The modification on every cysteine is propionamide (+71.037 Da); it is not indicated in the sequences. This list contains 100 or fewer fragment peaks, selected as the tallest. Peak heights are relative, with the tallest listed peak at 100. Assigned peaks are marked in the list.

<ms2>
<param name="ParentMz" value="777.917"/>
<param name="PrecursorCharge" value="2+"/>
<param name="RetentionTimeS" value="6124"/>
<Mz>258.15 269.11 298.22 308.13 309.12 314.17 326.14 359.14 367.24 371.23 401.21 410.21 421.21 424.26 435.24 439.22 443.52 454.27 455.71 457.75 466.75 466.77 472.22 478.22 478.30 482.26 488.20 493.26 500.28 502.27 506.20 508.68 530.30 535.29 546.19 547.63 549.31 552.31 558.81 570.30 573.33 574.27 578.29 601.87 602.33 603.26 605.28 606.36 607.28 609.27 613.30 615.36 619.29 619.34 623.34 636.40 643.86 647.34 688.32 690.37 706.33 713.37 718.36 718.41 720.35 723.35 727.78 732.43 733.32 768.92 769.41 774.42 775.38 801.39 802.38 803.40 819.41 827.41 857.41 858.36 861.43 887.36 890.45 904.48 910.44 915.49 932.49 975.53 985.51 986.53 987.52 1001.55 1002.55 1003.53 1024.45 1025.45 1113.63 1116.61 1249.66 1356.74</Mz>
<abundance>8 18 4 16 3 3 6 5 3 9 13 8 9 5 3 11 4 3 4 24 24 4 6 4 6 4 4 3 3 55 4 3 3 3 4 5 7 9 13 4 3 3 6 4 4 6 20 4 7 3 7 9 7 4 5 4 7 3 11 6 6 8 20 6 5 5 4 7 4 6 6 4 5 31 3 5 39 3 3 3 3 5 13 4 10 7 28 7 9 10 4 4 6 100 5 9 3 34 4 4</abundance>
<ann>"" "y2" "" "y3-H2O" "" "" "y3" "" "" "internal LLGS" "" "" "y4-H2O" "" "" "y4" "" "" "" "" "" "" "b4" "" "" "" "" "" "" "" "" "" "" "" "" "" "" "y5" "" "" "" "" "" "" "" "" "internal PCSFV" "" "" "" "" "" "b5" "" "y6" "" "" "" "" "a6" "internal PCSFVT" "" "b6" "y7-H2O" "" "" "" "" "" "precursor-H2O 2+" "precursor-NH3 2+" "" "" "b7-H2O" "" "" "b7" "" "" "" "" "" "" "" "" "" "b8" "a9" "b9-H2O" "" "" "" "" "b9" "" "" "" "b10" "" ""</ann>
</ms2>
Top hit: LPCSFVTLALLGSY (0.99)
Calculated monoisotopic mass: 1553.8164 Da; Share of listed intensity explained: 46%; From protein: Band 4.1-like protein 3 (EPB41L3, Q9Y2J2); Residues the ladder does not order: L1-S4, S13-Y14

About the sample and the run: Derived from Homo sapiens. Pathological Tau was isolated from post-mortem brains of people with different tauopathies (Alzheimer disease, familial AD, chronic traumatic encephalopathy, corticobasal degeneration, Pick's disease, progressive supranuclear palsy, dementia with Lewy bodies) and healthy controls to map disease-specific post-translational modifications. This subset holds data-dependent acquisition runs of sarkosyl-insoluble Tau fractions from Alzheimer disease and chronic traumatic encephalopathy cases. The sample: material: cerebral cortex; clinical group: Alzheimer disease; extract: sarkosyl-insoluble fraction. Digestion enzyme: trypsin. Mass spectrometer: timsTOF Pro.